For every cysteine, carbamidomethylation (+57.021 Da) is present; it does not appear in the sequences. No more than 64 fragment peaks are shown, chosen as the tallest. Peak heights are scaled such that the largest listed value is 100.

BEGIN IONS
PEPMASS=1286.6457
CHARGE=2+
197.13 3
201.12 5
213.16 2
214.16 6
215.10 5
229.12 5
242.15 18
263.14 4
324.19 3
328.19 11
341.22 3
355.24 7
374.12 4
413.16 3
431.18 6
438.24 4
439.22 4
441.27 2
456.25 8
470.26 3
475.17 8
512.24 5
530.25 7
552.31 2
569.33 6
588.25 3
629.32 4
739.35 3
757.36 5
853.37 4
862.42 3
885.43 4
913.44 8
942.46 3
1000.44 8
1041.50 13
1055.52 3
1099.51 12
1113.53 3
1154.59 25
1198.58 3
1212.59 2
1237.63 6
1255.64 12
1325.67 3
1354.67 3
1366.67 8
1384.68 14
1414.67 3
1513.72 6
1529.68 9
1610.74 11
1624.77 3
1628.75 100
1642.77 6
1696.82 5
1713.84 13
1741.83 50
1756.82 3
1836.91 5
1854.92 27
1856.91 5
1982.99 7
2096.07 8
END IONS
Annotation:
y(2): 263.14
b(2): 215.10
b(4): 431.18
b(5): 530.25
b(6): 629.32
b(8): 913.44
b(9): 1041.50
b(10): 1154.59
b(11): 1255.64
b(12): 1384.68
b(13): 1513.72
b(13) 2+: 757.36
b(14): 1628.75
b(15): 1741.83
b(16): 1854.92
b(17): 1982.99
b(18): 2096.07
b(4)-H2O: 413.16
b(5)-H2O: 512.24
b(11)-H2O: 1237.63
b(12)-H2O: 1366.67
b(14)-H2O: 1610.74
b(15)-H2O 2+: 862.42
b(16)-H2O: 1836.91
a(15): 1713.84
int TV: 201.12
int IV: 213.16
int QL-CO: 214.16
int DI: 229.12
int QL: 242.15
int IVD: 328.19
int QIV: 341.22
int IIQ: 355.24
int EED: 374.12
int IVDL: 441.27
int QIVD: 456.25
int DIIQ: 470.26
int TEED: 475.17
Best hit: VDDTVVFHQLTEEDIIQIVDLM (99%)
Elemental formula: C114H182N26O39S
Precursor error: -0.4 ppm
Explained intensity: 80%
Cleavages seen: 16 of 21
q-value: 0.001
Source protein: ATP-dependent Clp protease ATP-binding subunit ClpC1 (clpC4, A0ABY3Z1N9)
Protein positions: 710-731
Organism: Streptomyces rimosus
Precursor neutral mass: 2571.277 Da
Peptide ends: one end was not made by the enzyme

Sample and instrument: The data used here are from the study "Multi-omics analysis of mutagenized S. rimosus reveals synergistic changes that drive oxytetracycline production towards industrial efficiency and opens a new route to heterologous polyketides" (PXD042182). The material is from Streptomyces rimosus subsp. rimosus. Recorded for this sample: material: cells. Proteolysis was carried out with trypsin. Mass spectrometer used: Q Exactive HF. Multiply charged fragments may be listed at their singly charged m/z, since the data were charge-deconvoluted.